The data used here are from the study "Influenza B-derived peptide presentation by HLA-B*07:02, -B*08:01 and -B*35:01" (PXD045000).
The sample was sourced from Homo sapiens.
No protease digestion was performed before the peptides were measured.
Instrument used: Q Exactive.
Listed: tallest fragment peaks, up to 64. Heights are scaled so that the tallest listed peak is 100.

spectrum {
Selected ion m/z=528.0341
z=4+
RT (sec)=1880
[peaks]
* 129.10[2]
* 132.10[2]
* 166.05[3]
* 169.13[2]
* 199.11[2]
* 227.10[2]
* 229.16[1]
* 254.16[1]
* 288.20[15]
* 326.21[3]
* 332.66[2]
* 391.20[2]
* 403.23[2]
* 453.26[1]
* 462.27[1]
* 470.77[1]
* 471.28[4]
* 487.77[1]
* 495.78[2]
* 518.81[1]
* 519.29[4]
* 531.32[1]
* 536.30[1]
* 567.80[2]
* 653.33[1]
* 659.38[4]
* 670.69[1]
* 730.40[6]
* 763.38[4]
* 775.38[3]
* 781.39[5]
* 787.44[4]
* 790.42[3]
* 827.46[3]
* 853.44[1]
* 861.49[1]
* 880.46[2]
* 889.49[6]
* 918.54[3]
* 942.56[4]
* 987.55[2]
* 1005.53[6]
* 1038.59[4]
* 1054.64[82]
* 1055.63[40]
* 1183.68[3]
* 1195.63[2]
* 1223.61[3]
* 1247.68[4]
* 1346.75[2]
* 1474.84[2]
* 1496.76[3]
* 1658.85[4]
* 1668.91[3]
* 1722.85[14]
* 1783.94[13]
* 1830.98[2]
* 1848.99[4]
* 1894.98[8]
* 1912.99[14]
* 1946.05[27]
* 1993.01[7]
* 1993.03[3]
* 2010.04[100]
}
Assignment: VPEDGHKVIM(ox)SLQQKDLR
Chance of being right: 0.99
Modifications: oxidation on M10
Error: +1.2 ppm
Share of listed intensity explained: 51%
Source protein: Calpain-6 (CAPN6, Q9Y6Q1)
Position in protein: 391-408
Measured neutral mass: 2108.107 Da
Ion assignments: 288.20 [y2], 403.23 [y3], 531.32 [y4], 659.38 [y5], 787.44 [y6], 987.55 [y8], 567.80 [y9(2+)], 1247.68 [y10], 1346.75 [y11], 1474.84 [y12], 1668.91 [y14], 1783.94 [y15], 1912.99 [y16], 2010.04 [y17], 1005.53 [y17(2+)], 670.69 [y17(3+)], 763.38 [b7], 1183.68 [y10-CH4SO], 1848.99 [y16-CH4SO], 1894.98 [y16-H2O], 1946.05 [y17-CH4SO], 1993.01 [y17-NH3], 653.33 [b12-NH3(2+)], 169.13 [a2], 199.11 [int. PE-CO], 227.10 [int. PE]